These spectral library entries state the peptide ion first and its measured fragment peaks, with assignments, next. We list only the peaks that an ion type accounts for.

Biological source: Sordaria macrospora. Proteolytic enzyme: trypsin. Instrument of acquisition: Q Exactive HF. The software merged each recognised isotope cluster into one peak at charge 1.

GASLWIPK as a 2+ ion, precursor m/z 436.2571
• 70.066 → 11 <imm. P>
• 84.082 → 9 <imm. K-NH3>
• 86.097 → 92 <imm. L/I>
• 101.072 → 49 <a2>
• 101.108 → 2 <imm. K>
• 129.066 → 26 <b2>
• 129.102 → 11 <y1-H2O>
• 130.087 → 5 <y1-NH3>
• 147.113 → 11 <y1>
• 159.092 → 17 <imm. W>
• 173.129 → 33 <int SL-CO>
• 183.113 → 6 <int SL-H2O>
• 198.089 → 4 <b3-H2O>
• 201.124 → 21 <int SL>
• 216.098 → 8 <b3>
• 226.155 → 16 <y2-H2O>
• 244.166 → 100 <y2>
• 272.175 → 10 <int LW-CO>
• 300.170 → 6 <int LW>
• 311.171 → 5 <b4-H2O>
• 357.252 → 9 <y3>
• 387.202 → 19 <int SLW>
• 497.252 → 2 <b5-H2O>
• 543.330 → 19 <y4>
• 656.409 → 3 <y5>
• 743.443 → 6 <y6>
Confidence: high

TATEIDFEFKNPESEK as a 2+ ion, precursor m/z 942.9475
• 130.087 → 7 <y1-NH3>
• 145.098 → 19 <a2>
• 147.113 → 12 <y1>
• 173.092 → 32 <b2>
• 203.103 → 8 <int TE-CO>
• 213.088 → 13 <int TE-H2O>
• 229.118 → 6 <int ID>
• 231.098 → 32 <int TE>
• 256.130 → 26 <b3-H2O>
• 258.144 → 8 <y2-H2O>
• 274.140 → 22 <b3>
• 344.180 → 11 <int TEI>
• 363.188 → 35 <y3>
• 375.187 → 9 <a4>
• 385.172 → 49 <b4-H2O>
• 392.145 → 8 <int DFE>
• 403.183 → 41 <b4>
• 459.210 → 12 <int TEID>
• 488.276 → 7 <a5>
• 498.259 → 10 <b5-H2O>
• 505.230 → 5 <int EIDF>
• 516.271 → 8 <b5>
• 571.272 → 8 <y5-H2O>
• 589.284 → 81 <y5>
• 613.287 → 8 <b6-H2O>
• 631.296 → 11 <b6>
• 703.328 → 49 <y6>
• 760.353 → 7 <b7-H2O>
• 806.383 → 27 <y13++>
• 831.418 → 30 <y7>
• 889.396 → 6 <b8-H2O>
• 907.412 → 7 <b8>
• 978.490 → 48 <y8>
• 1107.530 → 37 <y9>
• 1254.600 → 53 <y10>
• 1278.595 → 10 <b11-H2O>
• 1296.610 → 12 <b11>
• 1352.611 → 9 <y11-NH3>
• 1369.629 → 100 <y11>
• 1482.712 → 51 <y12>
• 1593.747 → 9 <y13-H2O>
• 1611.748 → 11 <y13>
• 1694.790 → 7 <y14-H2O>
• 1712.805 → 42 <y14>
• 1783.841 → 10 <y15>
Confidence: high

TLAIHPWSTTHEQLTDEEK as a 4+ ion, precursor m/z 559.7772
• 159.092 → 2 <imm. W>
• 187.144 → 100 <a2>
• 215.140 → 16 <b2>
• 235.119 → 8 <int HP>
• 251.150 → 6 <int IH>
• 256.145 → 8 <int PW-CO>
• 258.145 → 12 <y2-H2O>
• 276.155 → 10 <y2>
• 284.138 → 11 <int PW>
• 322.188 → 37 <int AIH>
• 371.172 → 3 <int PWS>
• 387.188 → 7 <y3-H2O>
• 405.196 → 5 <y3>
• 435.270 → 5 <int LAIH>
• 520.226 → 4 <y4>
• 613.284 → 13 <y15+++>
• 621.273 → 9 <y5>
• 674.657 → 4 <y17+++>
• 710.322 → 5 <int PWSTTH>
• 734.354 → 9 <y6>
• 841.881 → 6 <y14-H2O++>
• 842.391 → 7 <y14-NH3++>
• 845.381 → 4 <y7-NH3>
• 862.413 → 7 <y7>
• 991.465 → 8 <y8>
• 1118.553 → 49 <p++>
• 1128.514 → 12 <y9>
• 1330.614 → 2 <y11>
• 1417.652 → 19 <y12>
• 1586.691 → 2 <y13-NH3>
• 1603.728 → 16 <y13>
• 1700.778 → 100 <y14>
• 1819.824 → 16 <y15-H2O>
• 2135.027 → 8 <y18>
Confidence: high

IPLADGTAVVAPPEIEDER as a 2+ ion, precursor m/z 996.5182
• 175.119 → 5 <y1>
• 183.149 → 9 <a2>
• 211.145 → 15 <b2>
• 282.182 → 14 <int PLA>
• 304.162 → 25 <y2>
• 324.229 → 5 <b3>
• 345.141 → 2 <int ADGT>
• 367.271 → 4 <a4>
• 395.266 → 6 <b4>
• 397.209 → 24 <int PLAD>
• 419.190 → 4 <y3>
• 454.232 → 3 <int PLADG>
• 510.293 → 10 <b5>
• 555.279 → 5 <int PLADGT>
• 567.314 → 2 <b6>
• 650.353 → 6 <b7-H2O>
• 661.317 → 7 <y5>
• 668.363 → 5 <b7>
• 681.308 → 2 <int PPEIED>
• 711.407 → 3 <a8>
• 721.391 → 7 <b8-H2O>
• 739.400 → 11 <b8>
• 810.473 → 2 <a9>
• 820.459 → 4 <b9-H2O>
• 838.469 → 12 <b9>
• 887.412 → 8 <y7>
• 937.539 → 7 <b10>
• 984.465 → 100 <y8>
• 1008.578 → 5 <b11>
• 1055.502 → 54 <y9>
• 1154.571 → 56 <y10>
• 1253.638 → 33 <y11>
• 1324.674 → 26 <y12>
• 1425.722 → 8 <y13>
• 1482.744 → 17 <y14>
• 1597.772 → 16 <y15>
• 1668.808 → 11 <y16>
• 1781.898 → 5 <y17>
• 1878.940 → 3 <y18>
Confidence: high

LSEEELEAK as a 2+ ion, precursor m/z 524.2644
• 84.045 → 3 <imm. E-H2O>
• 84.082 → 3 <imm. K-NH3>
• 86.097 → 100 <imm. L/I>
• 102.056 → 7 <imm. E>
• 129.103 → 13 <y1-H2O>
• 130.087 → 2 <y1-NH3>
• 147.113 → 8 <y1>
• 173.129 → 32 <a2>
• 183.113 → 18 <b2-H2O>
• 189.088 → 5 <int SE-CO>
• 199.072 → 3 <int SE-H2O>
• 201.124 → 23 <b2>
• 217.082 → 7 <int SE>
• 218.150 → 17 <y2>
• 225.123 → 2 <int EL-H2O>
• 241.083 → 5 <int EE-H2O>
• 243.134 → 5 <int EL>
• 259.093 → 5 <int EE>
• 312.156 → 6 <b3-H2O>
• 329.184 → 8 <y3-H2O>
• 346.125 → 2 <int SEE>
• 347.193 → 11 <y3>
• 354.167 → 3 <int EEL-H2O>
• 370.125 → 4 <int EEE-H2O>
• 372.176 → 2 <int EEL>
• 388.137 → 4 <int EEE>
• 460.275 → 7 <y4>
• 475.169 → 2 <int SEEE>
• 589.321 → 8 <y5>
• 700.351 → 3 <y6-H2O>
• 718.361 → 16 <y6>
• 829.386 → 3 <y7-H2O>
• 847.404 → 23 <y7>
• 916.424 → 3 <y8-H2O>
• 934.440 → 38 <y8>
Confidence: high